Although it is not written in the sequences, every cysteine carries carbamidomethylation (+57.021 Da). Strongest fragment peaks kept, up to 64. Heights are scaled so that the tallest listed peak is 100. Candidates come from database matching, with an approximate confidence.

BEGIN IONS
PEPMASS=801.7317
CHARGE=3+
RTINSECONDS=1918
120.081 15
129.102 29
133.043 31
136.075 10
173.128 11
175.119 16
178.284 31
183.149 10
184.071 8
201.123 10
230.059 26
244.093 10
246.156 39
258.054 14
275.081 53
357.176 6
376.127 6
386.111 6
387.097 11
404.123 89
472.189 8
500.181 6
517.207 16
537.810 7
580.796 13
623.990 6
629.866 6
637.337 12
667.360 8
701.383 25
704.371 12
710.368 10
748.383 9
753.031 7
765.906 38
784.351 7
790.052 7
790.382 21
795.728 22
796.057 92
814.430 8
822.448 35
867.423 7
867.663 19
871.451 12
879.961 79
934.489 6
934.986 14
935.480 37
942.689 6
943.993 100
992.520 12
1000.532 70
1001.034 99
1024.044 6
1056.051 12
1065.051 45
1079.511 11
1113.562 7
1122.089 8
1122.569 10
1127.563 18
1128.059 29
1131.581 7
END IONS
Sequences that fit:
1. CNELQDIEKIMAQIERGEAR - almost certain, 99%
PTMs: only the fixed ones
Molecular formula: C98H167N31O35S2
Calculated monoisotopic mass: 2402.1682 Da
Precursor mass error: +2.1 ppm
Intensity explained: 74%
Bonds covered: 12 of 19
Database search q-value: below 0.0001
Residues whose order the peaks leave open: M11-E18
Marked peaks: y1 = 175.119, y2 = 246.156, y10++ = 580.796, y11++ = 637.337, y12++ = 701.383, y13++ = 765.906, y14++ = 822.448, y15++ = 879.961, y16++ = 943.993, y17++ = 1000.532, y17+++ = 667.360, y18++ = 1065.051, y18+++ = 710.368, y19+++ = 748.383, b2 = 275.081, b3 = 404.123, b4 = 517.207, b18++ = 1079.511, y15-NH3++ = 871.451, y16-H2O++ = 934.986, y16-NH3++ = 935.480, y18-H2O++ = 1056.051, y19-NH3++ = 1113.562, b2-NH3 = 258.054, b3-H2O = 386.111, b3-NH3 = 387.097, b4-NH3 = 500.181, a1 = 133.043, a3 = 376.127, precursor-H2O+++ = 795.728, precursor-NH3+++ = 796.057, int NE = 244.093, int NEL = 357.176, y17++ isotope = 1001.034

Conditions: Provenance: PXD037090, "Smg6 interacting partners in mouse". The sample comes from Mus musculus. Sample conditions: material: chromatoid body from testis; genotype: control (Smg6 floxed, Ngn3-Cre negative); extract: DDX4 immunoprecipitation (chromatoid body isolation). The sample was digested using trypsin. The mass spectrometer used was LTQ Orbitrap Elite, with HCD as the fragmentation method.